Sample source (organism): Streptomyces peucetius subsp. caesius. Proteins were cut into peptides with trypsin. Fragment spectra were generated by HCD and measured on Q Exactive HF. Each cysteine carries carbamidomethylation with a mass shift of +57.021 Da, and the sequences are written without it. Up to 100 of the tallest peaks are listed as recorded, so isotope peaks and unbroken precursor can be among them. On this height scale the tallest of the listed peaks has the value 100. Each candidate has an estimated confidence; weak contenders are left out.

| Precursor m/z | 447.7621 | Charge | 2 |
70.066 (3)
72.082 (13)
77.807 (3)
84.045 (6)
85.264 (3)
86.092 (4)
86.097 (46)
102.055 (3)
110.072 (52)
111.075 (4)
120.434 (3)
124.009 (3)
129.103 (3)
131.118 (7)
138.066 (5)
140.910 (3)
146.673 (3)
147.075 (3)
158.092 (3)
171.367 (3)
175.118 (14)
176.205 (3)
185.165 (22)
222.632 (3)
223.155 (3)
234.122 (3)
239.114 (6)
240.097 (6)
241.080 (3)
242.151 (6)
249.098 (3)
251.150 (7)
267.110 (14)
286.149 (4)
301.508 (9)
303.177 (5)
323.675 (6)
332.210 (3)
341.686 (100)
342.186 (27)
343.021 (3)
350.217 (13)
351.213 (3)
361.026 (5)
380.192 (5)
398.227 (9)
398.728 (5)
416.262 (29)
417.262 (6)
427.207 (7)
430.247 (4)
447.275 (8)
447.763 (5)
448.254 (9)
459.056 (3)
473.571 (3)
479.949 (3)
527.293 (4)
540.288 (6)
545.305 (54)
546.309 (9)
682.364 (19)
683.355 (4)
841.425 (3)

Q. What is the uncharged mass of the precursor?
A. Neutral mass: 893.510 Da; formula: (m/z − 1.00728) × 2.

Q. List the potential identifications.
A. VLHEIAGR [0.99]

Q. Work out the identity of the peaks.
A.
ion	m/z
Imm-V	72.082
Imm-E-H2O	84.045
Imm-L/I	86.097
Imm-E	102.055
Imm-H	110.072
Imm-H isotope	111.075
y1-NH3	158.092
y1	175.118
a2	185.165
LH-CO internal	223.155
HE-CO internal	239.114
IAG internal	242.151
HE-H2O internal	249.098
LH internal	251.150
HE internal	267.110
y3-NH3	286.149
y3	303.177
b3-H2O	332.210
y6++	341.686
y6++ isotope	342.186
b3	350.217
LHE internal	380.192
y7++	398.227
y7++ isotope	398.728
y4	416.262
y4 isotope	417.262
precursor++	447.763
y5-H2O	527.293
y5	545.305
y5 isotope	546.309
y6	682.364

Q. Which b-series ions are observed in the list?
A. b3.

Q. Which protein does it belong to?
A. Bifunctional protein GlmU (glmU, A0ABY6I6D9), residues 27 to 34.